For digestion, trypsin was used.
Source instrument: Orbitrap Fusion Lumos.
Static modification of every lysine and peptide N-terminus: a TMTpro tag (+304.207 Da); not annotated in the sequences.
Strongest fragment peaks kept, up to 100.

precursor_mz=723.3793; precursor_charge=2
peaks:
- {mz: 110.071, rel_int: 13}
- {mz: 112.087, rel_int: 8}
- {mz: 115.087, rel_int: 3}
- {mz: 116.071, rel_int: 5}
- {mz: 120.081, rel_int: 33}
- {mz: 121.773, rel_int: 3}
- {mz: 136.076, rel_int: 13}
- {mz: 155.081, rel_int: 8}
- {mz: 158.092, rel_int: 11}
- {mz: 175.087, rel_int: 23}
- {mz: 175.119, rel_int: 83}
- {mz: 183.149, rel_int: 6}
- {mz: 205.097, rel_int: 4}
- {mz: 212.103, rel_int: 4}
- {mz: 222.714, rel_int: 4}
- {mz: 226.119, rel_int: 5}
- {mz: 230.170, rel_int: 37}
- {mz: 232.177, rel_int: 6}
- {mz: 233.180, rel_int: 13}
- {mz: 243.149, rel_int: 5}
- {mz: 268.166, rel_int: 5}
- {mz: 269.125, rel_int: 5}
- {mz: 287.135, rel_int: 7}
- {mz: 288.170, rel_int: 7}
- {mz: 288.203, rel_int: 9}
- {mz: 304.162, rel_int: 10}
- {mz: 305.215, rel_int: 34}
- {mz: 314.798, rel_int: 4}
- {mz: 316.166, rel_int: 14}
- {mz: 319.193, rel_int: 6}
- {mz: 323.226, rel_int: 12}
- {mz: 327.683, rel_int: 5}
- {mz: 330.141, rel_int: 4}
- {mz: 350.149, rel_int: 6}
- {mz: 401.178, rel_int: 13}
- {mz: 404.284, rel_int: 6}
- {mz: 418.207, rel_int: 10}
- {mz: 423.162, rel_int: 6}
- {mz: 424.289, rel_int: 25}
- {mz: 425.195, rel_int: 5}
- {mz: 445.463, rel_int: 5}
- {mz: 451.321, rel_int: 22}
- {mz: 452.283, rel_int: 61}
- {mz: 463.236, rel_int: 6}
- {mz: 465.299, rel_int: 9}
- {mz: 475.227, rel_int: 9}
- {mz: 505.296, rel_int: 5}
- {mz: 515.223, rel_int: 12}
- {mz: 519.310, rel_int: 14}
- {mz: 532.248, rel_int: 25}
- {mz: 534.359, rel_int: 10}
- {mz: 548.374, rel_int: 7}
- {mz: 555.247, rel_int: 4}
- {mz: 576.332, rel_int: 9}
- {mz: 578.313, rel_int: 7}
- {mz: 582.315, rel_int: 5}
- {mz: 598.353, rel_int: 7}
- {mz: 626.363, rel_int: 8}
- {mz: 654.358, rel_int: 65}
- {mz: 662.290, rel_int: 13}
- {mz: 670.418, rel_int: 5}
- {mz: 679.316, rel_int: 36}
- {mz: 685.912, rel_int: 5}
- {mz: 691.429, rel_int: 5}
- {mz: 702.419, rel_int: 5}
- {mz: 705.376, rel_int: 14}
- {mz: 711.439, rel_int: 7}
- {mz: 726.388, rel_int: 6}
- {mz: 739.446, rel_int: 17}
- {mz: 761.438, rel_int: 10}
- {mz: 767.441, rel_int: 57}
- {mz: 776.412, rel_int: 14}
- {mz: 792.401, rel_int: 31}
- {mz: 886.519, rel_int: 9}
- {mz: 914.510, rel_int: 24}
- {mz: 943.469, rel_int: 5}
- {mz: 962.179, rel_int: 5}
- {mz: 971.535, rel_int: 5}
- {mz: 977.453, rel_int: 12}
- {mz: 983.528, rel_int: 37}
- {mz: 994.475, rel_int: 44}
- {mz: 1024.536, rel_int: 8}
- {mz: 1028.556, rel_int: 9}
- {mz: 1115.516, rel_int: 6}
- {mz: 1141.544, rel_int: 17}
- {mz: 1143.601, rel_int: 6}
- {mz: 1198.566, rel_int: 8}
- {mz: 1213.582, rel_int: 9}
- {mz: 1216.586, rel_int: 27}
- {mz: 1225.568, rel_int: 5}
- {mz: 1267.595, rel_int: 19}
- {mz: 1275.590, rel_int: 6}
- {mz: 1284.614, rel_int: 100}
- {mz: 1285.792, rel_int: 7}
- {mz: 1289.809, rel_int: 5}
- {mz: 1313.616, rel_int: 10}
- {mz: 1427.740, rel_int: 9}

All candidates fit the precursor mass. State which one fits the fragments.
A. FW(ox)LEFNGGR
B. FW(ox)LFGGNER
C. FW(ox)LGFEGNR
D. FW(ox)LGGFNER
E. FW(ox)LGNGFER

It is B, FW(ox)LFGGNER. Counting the matched b and y ions gives 7 for A, 14 for B, 9 for C, 10 for D and 8 for E.

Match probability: 90%
Peak identities: {"y1": 175.12, "y2": 304.16, "y3": 418.21, "y4": 475.23, "y5": 532.25, "y6": 679.32, "y7": 792.40, "y8": 994.48, "b1": 452.28, "b2": 654.36, "b3": 767.44, "b4": 914.51, "b5": 971.54, "b6": 1028.56, "y1-NH3": 158.09, "y2-NH3": 287.14, "y3-NH3": 401.18, "y5-NH3": 515.22, "y6-NH3": 662.29, "y8-NH3": 977.45, "a1": 424.29, "a2": 626.36, "a3": 739.45, "a4": 886.52, "internal-FG": 205.10, "internal-W(ox)L-CO": 288.17, "internal-W(ox)L": 316.17, "internal-W(ox)LF": 463.24, "immonium R-NH3": 112.09, "immonium F": 120.08, "intact tag": 305.22}